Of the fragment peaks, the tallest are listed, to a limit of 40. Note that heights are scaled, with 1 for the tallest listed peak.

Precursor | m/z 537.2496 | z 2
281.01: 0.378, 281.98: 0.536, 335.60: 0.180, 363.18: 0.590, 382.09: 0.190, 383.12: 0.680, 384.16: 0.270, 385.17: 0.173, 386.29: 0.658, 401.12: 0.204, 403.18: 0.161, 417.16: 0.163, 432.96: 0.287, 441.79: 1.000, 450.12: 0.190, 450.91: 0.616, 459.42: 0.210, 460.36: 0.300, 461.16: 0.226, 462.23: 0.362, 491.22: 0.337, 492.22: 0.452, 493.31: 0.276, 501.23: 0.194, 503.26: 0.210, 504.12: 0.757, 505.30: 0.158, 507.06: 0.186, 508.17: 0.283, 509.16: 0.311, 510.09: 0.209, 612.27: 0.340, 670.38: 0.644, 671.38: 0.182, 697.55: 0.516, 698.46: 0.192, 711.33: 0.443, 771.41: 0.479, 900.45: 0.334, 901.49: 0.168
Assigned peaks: y6²⁺ (335.60) | y3 (363.18) | y7²⁺ (386.29) | y8²⁺ (450.91) | y4 (462.23) | b5 (612.27) | y6 (670.38) | y6 iso1 (671.38) | b6 (711.33) | y7 (771.41) | y8 (900.45) | y8 iso1 (901.49)
Plausible peptides: {"[+42.0106]-METHAVSEK": "very high"}
Elemental formula: C44H72N12O17S | Precursor mass error: -1.2 ppm | Share of listed intensity explained: 36% | Bonds covered: 5 of 8 | Protein match: Large ribosomal subunit protein uL5 (C3747_124g69, A0A2V2V804) | Taxon: Trypanosoma cruzi | Observed mass: 1072.485 Da

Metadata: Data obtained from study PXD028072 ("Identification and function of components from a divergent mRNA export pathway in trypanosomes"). Sample from Trypanosoma cruzi Dm28c. Experimental condition: strain: Dm28c; genotype: wild type. The protease used was trypsin. Which instrument? LTQ Orbitrap XL ETD. Fragment m/z values are accurate only to about 0.5.